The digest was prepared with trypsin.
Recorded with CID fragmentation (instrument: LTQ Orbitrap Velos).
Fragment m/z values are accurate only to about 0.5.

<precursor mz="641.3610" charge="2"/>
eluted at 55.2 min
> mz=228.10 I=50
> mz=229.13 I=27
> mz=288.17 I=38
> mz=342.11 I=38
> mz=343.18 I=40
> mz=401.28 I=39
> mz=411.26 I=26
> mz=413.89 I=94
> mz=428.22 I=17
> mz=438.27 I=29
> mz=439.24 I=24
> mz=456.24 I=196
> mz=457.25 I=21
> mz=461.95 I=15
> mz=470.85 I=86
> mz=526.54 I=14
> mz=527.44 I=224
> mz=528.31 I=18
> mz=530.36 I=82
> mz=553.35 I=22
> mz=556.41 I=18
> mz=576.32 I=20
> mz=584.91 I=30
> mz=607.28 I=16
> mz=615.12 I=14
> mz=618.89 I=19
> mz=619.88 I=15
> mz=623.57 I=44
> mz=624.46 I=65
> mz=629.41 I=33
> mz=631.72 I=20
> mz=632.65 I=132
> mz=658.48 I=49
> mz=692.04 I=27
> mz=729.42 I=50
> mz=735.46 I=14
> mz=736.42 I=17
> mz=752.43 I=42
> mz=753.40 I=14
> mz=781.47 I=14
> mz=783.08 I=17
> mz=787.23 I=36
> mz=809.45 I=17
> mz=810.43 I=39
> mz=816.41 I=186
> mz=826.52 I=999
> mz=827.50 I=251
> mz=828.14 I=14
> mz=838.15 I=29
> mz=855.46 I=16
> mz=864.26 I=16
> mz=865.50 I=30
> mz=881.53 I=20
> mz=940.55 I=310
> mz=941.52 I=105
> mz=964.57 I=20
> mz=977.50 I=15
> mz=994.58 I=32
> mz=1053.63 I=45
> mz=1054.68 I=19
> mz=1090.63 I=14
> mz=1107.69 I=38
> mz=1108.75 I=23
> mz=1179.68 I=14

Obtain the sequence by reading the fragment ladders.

The 2+ precursor at m/z 641.3610 corresponds to a neutral mass of 1280.707 Da.

Series: y; read from: C-terminus; start: water plus a proton (19.018):
y2 288.17: +269.15 = a gap that fits L/I + R (order open)
y3 401.28: +113.11 = L/I
y4 530.36: +129.08 = E
y5 658.48: +128.12 = K/Q
y6 729.42: +70.94 = A
y7 826.52: +97.10 = P
y8 940.55: +114.03 = N
y9 1053.63: +113.08 = L/I
MH+ exceeds the last y ion by 228.08, corresponding to a gap that fits D + L/I, or E + V, or M + P, or N + N (order open)

Reading the b ions from the N-terminus, with a proton (1.007) as the start:
b2 229.13: +228.12 = a gap that fits D + L/I, or E + V, or M + P, or N + N (order open)
b3 342.11: +112.98 = L/I
b4 456.24: +114.13 = N
b5 553.35: +97.11 = P
b6 624.46: +71.11 = A
b7 752.43: +127.97 = K/Q
b9 994.58: +242.15 = a gap that fits E + L/I, or K/Q + N (order open)
b10 1107.69: +113.11 = L/I
How far from the last b ion to MH+ minus water? 156.01 = R

These singly charged ions give only part of the sequence: <gap 228.12>LNPA(K/Q)ELLR. L = Leu or Ile.

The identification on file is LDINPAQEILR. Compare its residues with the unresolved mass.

The gap of 228.12 is LD, calculated 228.111.
Total: 1280.709 Da calculated, 1280.707 Da from the precursor.

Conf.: secure, 99%
Fragment annotation: 229.13 b2, 288.17 y2, 342.11 b3, 401.28 y3, 413.89 y7^2, 438.27 b4-H2O, 456.24 b4, 457.25 b4 isotope, 470.85 y8^2, 527.44 y9^2, 530.36 y4, 553.35 b5, 584.91 y10^2, 624.46 b6, 632.65 precursor-H2O^2, 658.48 y5, 729.42 y6, 752.43 b7, 753.40 b7 isotope, 826.52 y7, 827.50 y7 isotope, 940.55 y8, 941.52 y8 isotope, 994.58 b9, 1053.63 y9, 1054.68 y9 isotope, 1107.69 b10, 1108.75 b10 isotope